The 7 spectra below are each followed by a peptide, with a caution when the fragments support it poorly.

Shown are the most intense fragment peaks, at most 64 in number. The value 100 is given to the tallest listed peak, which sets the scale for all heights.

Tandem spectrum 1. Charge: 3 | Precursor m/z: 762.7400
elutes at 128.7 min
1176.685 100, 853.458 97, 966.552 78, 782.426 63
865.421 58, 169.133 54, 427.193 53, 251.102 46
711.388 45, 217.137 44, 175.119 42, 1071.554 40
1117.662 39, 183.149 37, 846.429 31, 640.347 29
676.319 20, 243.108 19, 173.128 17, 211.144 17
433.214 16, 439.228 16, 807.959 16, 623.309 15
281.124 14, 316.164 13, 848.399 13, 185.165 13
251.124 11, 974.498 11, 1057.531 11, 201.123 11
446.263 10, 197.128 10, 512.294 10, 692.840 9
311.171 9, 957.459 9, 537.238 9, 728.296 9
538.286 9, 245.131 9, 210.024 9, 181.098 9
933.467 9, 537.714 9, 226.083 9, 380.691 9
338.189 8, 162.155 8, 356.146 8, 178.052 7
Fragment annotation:
175.12 y1 +R
512.29 y4 +SLH
640.35 y5 +Q
711.39 y6 +A
782.43 y7 +A
853.46 y8 +A
966.55 y9 +L
1176.69 y11 +PI
807.96 y15^2
245.13 b2 +LM
217.14 a2
169.13 internal PV-CO
173.13 internal SL-CO
183.15 internal PI-CO
197.13 internal PV
201.12 internal SL
211.14 internal PI
243.11 internal NQ
311.17 internal PVN
439.23 internal QPVN
Proposed peptide: LMPSN(deam)QPVNQPILAAAQSLHR, about even or LMPSNQ(deam)PVNQPILAAAQSLHR, less likely

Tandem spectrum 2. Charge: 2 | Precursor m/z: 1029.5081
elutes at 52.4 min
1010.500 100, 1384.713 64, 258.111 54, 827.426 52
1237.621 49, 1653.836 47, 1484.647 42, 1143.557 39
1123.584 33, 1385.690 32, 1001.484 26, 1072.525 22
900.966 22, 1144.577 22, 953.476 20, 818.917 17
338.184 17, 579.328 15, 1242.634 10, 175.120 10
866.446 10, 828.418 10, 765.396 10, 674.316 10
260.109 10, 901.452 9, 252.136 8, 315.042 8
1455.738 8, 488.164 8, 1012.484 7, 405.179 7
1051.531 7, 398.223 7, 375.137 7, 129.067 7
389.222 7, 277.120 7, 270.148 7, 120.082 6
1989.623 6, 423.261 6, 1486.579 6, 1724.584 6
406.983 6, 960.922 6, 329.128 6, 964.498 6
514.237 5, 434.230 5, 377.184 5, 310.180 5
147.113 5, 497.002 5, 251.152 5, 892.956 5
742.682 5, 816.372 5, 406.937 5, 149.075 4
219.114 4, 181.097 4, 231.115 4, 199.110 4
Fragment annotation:
175.12 y1 +R
338.18 y2 +Y
579.33 y4 +QI
765.40 y6 +GE
866.45 y7 +T
953.48 y8 +S
1010.50 y9 +G
1123.58 y10 +L
1237.62 y11 +N
1384.71 y12 +F
1455.74 y13 +A
1653.84 y15 +PT
827.43 y15^2
900.97 y16^2 +F
129.07 b2 +AG
258.11 b3 +E
405.18 b4 +F
674.32 b7 +PTA
818.92 y15-NH3^2
377.18 a4
181.10 internal PT-H2O
199.11 internal PT
219.11 internal AF
252.14 internal PTA-H2O
270.15 internal PTA
277.12 internal EF
120.08 immonium F
Proposed peptide: AGEFPTAFNLGSTGEQIYR, almost certain

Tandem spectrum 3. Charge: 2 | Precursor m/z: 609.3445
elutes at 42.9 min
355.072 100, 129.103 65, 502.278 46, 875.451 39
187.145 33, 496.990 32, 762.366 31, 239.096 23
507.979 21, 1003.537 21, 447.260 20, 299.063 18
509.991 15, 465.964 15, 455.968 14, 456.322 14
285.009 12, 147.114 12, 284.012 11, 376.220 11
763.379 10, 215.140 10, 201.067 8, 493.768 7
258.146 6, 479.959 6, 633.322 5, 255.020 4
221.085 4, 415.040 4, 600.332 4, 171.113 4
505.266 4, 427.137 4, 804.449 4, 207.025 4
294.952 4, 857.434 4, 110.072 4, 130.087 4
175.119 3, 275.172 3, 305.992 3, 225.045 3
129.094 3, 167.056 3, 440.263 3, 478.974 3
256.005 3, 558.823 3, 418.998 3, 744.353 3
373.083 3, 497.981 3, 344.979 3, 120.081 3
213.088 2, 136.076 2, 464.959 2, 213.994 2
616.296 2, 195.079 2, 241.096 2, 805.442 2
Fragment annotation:
147.11 y1 +K
275.17 y2 +Q
376.22 y3 +T
505.27 y4 +E
633.32 y5 +Q
762.37 y6 +E
875.45 y7 +I
1003.54 y8 +K
502.28 y8^2
558.82 y9^2 +L
215.14 b2 +TL
456.32 b4 +KI
129.10 y1-H2O
130.09 y1-NH3
258.15 y2-NH3
616.30 y5-NH3
744.35 y6-H2O
857.43 y7-H2O
493.77 y8-NH3^2
187.15 a2
600.33 parent-H2O^2
Proposed peptide: TLKIEQETQK, almost certain

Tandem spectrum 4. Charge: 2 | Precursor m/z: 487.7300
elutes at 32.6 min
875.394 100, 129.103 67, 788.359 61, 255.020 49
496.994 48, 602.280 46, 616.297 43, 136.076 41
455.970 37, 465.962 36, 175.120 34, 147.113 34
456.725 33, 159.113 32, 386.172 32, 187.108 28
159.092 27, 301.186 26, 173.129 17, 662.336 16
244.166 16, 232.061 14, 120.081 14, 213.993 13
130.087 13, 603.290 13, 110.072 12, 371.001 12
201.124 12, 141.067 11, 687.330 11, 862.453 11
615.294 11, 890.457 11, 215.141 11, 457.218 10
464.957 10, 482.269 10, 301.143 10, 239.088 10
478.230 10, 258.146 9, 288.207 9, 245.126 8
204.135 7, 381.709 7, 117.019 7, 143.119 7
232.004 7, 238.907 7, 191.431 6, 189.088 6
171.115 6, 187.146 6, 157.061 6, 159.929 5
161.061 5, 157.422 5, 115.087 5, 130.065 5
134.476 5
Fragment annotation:
147.11 y1 +K
244.17 y2 +P
301.19 y3 +G
602.28 y6 +DGE
788.36 y7 +W
875.39 y8 +S
187.11 b2 +VS
129.10 y1-H2O
130.09 y1-NH3
386.17 y7-NH3^2
159.11 a2
159.09 immonium W
Proposed peptide: VSWDGEGPK, highly likely

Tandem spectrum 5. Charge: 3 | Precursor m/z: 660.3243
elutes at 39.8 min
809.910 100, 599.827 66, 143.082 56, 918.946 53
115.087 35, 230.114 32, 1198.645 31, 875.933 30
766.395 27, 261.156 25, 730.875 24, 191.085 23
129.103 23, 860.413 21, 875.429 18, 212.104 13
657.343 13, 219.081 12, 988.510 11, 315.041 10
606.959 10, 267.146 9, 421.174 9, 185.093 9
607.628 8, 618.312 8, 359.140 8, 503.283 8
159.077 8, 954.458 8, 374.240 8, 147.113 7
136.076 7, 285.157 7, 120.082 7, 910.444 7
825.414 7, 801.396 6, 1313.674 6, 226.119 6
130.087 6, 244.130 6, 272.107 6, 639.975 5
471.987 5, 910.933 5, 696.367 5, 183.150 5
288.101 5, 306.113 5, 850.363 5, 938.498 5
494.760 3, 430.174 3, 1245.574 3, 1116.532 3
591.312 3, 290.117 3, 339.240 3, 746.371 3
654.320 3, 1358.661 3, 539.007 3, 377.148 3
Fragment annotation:
147.11 y1 +K
261.16 y2 +N
374.24 y3 +I
503.28 y4 +E
618.31 y5 +D
746.37 y6 +Q
860.41 y7 +N
988.51 y8 +K
494.76 y8^2
1198.65 y10 +PL
599.83 y10^2
1313.67 y11 +D
657.34 y11^2
730.88 y12^2 +F
766.40 y13^2 +A
809.91 y14^2 +S
875.43 y15^2 +M
918.95 y16^2 +S
954.46 y17^2 +A
143.08 b2 +AA
230.11 b3 +S
129.10 y1-H2O
130.09 y1-NH3
244.13 y2-NH3
591.31 y10-NH3^2
801.40 y14-NH3^2
212.10 b3-H2O
430.17 b5-H2O
115.09 a2
654.32 parent-H2O^3
159.08 internal AS
191.09 internal SM-CO
219.08 internal SM
272.11 internal ASM-H2O
288.10 internal SMS-H2O
290.12 internal ASM
306.11 internal SMS
339.24 internal PLK
377.15 internal ASMS
421.17 internal SAFD
696.37 internal PLKNQD
120.08 immonium F
875.93 y15^2 iso1
Proposed peptide: AASMSAFDPLKNQDEINK, almost certain

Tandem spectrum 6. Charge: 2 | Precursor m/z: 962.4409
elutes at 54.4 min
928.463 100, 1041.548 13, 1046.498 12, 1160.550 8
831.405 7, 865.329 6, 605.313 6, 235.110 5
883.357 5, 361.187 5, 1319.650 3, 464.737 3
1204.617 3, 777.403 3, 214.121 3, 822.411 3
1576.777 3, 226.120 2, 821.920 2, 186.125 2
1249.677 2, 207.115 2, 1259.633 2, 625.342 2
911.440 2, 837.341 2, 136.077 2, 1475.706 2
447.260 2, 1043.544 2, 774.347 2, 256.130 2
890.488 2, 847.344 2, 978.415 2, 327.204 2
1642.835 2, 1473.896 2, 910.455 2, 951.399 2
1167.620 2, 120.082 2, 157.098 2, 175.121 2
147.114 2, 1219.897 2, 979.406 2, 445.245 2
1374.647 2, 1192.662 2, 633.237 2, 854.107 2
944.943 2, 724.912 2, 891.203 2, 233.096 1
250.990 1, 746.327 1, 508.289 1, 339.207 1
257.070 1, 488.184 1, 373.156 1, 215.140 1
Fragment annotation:
175.12 y1 +R
361.19 y3 +EG
605.31 y5 +MI
831.41 y7 +PE
928.46 y8 +P
464.74 y8^2
1041.55 y9 +L
1204.62 y10 +Y
1319.65 y11 +D
910.46 y8-H2O
911.44 y8-NH3
865.33 b7-H2O
978.42 b8-H2O
215.14 internal TL
136.08 immonium Y
Proposed peptide: (ac)-MC(cam)GTLDYLPPEMIEGR, almost certain

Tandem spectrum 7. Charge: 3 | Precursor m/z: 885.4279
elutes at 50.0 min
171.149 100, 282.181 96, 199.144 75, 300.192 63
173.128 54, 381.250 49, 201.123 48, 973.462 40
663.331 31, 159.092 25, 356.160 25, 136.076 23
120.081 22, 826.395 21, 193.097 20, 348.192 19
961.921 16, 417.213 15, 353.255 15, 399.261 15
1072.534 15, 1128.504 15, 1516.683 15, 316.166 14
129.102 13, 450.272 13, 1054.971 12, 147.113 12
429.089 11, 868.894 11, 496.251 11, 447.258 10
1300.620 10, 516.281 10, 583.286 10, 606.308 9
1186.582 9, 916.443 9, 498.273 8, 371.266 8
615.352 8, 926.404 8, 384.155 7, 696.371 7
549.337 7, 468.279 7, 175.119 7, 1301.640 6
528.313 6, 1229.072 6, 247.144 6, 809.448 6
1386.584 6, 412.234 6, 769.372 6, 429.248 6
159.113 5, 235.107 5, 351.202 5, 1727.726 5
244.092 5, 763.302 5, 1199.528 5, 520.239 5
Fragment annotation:
1186.58 y10
1300.62 y11 +N
1516.68 y13 +SE
868.89 y15^2 +GY
926.40 y16^2 +D
961.92 y17^2 +A
1054.97 y19^2 +SV
1128.50 y20^2 +F
199.14 b2 +VV
300.19 b3 +T
450.27 y4-H2O
282.18 b3-H2O
528.31 b5-H2O
171.15 a2
120.08 immonium F
136.08 immonium Y
Proposed peptide: VVTVFSVADGYSENN(deam)VFYGHHAKI, highly likely or VVTVFSVADGYSEN(deam)NVFYGHHAKI, less likely

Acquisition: Sample: Homo sapiens. Fragmentation by HCD.